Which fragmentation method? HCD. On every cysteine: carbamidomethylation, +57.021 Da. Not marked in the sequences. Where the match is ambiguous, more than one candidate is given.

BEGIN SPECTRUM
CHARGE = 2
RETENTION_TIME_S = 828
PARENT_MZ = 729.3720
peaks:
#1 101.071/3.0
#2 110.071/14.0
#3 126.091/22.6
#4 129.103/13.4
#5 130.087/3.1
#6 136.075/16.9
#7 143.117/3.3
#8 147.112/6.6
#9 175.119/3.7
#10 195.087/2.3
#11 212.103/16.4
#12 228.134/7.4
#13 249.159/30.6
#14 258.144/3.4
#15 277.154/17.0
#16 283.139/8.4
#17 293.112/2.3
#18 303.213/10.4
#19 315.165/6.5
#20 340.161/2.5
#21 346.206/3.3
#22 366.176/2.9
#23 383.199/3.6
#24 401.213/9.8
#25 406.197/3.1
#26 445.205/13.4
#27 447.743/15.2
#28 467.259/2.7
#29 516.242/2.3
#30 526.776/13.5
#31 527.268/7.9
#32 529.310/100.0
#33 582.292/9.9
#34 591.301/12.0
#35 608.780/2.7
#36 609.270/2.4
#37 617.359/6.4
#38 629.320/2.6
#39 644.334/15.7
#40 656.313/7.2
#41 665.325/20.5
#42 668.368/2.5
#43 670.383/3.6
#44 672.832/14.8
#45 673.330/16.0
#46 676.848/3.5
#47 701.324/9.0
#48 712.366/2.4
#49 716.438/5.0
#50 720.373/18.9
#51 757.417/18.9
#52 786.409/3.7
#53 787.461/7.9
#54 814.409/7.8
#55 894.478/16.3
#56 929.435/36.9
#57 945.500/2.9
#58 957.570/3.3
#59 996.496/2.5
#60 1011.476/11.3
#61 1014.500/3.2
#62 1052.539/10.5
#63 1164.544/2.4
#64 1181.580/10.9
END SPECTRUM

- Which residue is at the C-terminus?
  Lysine, written K.

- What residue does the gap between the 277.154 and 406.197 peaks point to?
  The peaks are 129.043 apart, matching glutamate (E) with residue mass 129.043.

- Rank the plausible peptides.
  LYEGTHLDPERK
Reliability: very high
Other contenders: -

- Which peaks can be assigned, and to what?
  imm H 110.071, y1-H2O 129.103, y1-NH3 130.087, imm Y 136.075, y1 147.112, a2 249.159, b2 277.154, internal YE 293.112, y2 303.213, internal HLD 366.176, b3 406.197, b4-H2O 445.205, y7++ 447.743, y9++ 526.776, y4 529.310, y10-H2O++ 582.292, y10++ 591.301, y5 644.334, b11++ 656.313, y11++ 672.832, a6 673.330, b6 701.324, p-H2O++ 720.373, y6 757.417, a7 786.409, b7 814.409, y7 894.478, b8 929.435, y9 1052.539, y10 1181.580

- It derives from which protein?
  Cytochrome c oxidase assembly protein COX20, mitochondrial (COX20, Q5RI15), residues 100 to 111.

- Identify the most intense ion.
  That peak, m/z 529.310, is y4: the last 4 residues (PERK), charge 1+.